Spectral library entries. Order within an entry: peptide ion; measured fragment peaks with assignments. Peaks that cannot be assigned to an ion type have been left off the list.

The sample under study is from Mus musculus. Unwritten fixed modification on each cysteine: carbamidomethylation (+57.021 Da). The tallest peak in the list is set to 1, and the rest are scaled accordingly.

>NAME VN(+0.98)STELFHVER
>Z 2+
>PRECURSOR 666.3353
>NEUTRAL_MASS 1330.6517
110.072 ... 1.000 "imm. H"
120.081 ... 0.270 "imm. F"
158.093 ... 0.111 "y1-NH3+"
161.092 ... 0.100 "int. ST-CO"
171.077 ... 0.309 "int. ST-H2O"
175.120 ... 0.799 "y1+"
187.108 ... 0.510 "a2+"
189.087 ... 0.117 "int. ST"
203.067 ... 0.143 "int. N(+0.98)S"
203.103 ... 0.104 "int. TE-CO"
209.140 ... 0.260 "int. HV-CO"
213.088 ... 0.148 "int. TE-H2O"
215.103 ... 0.768 "b2+"
231.098 ... 0.244 "int. TE"
237.135 ... 0.463 "int. HV"
257.140 ... 0.155 "int. FH-CO"
284.125 ... 0.185 "b3-H2O+"
285.135 ... 0.553 "int. FH"
287.135 ... 0.093 "y2-NH3+"
300.120 ... 0.267 "int. STE-H2O"
304.162 ... 0.279 "y2+"
318.130 ... 0.118 "int. STE"
344.183 ... 0.160 "y5++"
348.167 ... 0.130 "int. HVE-H2O"
366.179 ... 0.103 "int. HVE"
384.204 ... 0.269 "int. FHV"
398.220 ... 0.253 "int. LFH"
403.231 ... 0.462 "y3+"
433.156 ... 0.129 "int. N(+0.98)STE"
497.289 ... 0.115 "int. LFHV"
523.263 ... 0.261 "y4-NH3+"
527.263 ... 0.131 "int. ELFH"
540.290 ... 0.896 "y4+"
670.331 ... 0.094 "y5-NH3+"
687.359 ... 0.999 "y5+"
800.444 ... 0.699 "y6+"
911.474 ... 0.126 "y7-H2O+"
929.488 ... 0.475 "y7+"
1030.534 ... 0.210 "y8+"
1117.565 ... 0.400 "y9+"
1232.593 ... 0.208 "y10+"
$$$$
ID confidence: very strong, 99%

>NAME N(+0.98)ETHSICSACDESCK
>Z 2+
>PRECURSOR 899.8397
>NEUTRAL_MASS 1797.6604
110.072 ... 1.000 "imm. H"
129.103 ... 0.205 "y1-H2O+"
130.087 ... 0.143 "y1-NH3+"
133.043 ... 0.283 "imm. C(cam)"
147.113 ... 0.169 "y1+"
217.083 ... 0.171 "a2+"
245.077 ... 0.194 "b2+"
289.133 ... 0.081 "y2-H2O+"
290.116 ... 0.063 "y2-NH3+"
301.097 ... 0.074 "int. CSA-H2O"
307.144 ... 0.283 "y2+"
308.136 ... 0.063 "int. THS-H2O"
319.107 ... 0.122 "int. CSA"
326.147 ... 0.069 "int. THS"
347.103 ... 0.051 "int. ACD"
361.155 ... 0.054 "int. SIC"
394.176 ... 0.230 "y3+"
405.109 ... 0.116 "int. CDE"
455.189 ... 0.136 "a4+"
465.174 ... 0.122 "b4-H2O+"
483.184 ... 0.127 "b4+"
505.209 ... 0.117 "y4-H2O+"
523.219 ... 0.120 "y4+"
542.221 ... 0.059 "a5+"
552.206 ... 0.245 "b5-H2O+"
570.216 ... 0.209 "b5+"
638.246 ... 0.087 "y5+"
665.290 ... 0.096 "b6-H2O+"
798.278 ... 0.100 "y6+"
1116.376 ... 0.054 "y9+"
$$$$
ID confidence: very strong, 99%

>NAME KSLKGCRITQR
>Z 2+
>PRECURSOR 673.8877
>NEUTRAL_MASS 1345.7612
112.087 ... 0.052 "imm. R-NH3"
133.044 ... 0.085 "imm. C(cam)"
158.093 ... 0.103 "y1-NH3+"
175.120 ... 0.529 "y1+"
286.152 ... 0.154 "y2-NH3+"
303.178 ... 0.096 "y2+"
387.199 ... 0.109 "y3-NH3+"
404.226 ... 0.095 "y3+"
499.300 ... 0.043 "y4-H2O+"
500.282 ... 0.038 "y4-NH3+"
517.311 ... 0.796 "y4+"
830.467 ... 1.000 "b7+"
943.552 ... 0.107 "b8+"
1026.589 ... 0.052 "b9-H2O+"
1044.600 ... 0.049 "b9+"
$$$$
ID confidence: very strong, 99%

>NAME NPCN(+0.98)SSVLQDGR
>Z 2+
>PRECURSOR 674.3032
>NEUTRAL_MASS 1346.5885
133.044 ... 0.199 "imm. C(cam)"
158.093 ... 0.134 "y1-NH3+"
175.120 ... 0.187 "y1+"
184.109 ... 0.092 "a2+"
195.077 ... 0.234 "b2-NH3+"
212.104 ... 0.112 "b2+"
215.115 ... 0.098 "y2-NH3+"
232.141 ... 1.000 "y2+"
330.141 ... 0.095 "y3-NH3+"
347.168 ... 0.133 "y3+"
355.108 ... 0.106 "b3-NH3+"
373.119 ... 0.140 "int. PCN(+0.98)"
458.200 ... 0.131 "y4-NH3+"
475.227 ... 0.205 "y4+"
588.311 ... 0.513 "y5+"
687.380 ... 0.246 "y6+"
774.413 ... 0.297 "y7+"
861.445 ... 0.494 "y8+"
976.472 ... 0.351 "y9+"
1136.504 ... 0.288 "y10+"
$$$$
ID confidence: very strong, 99%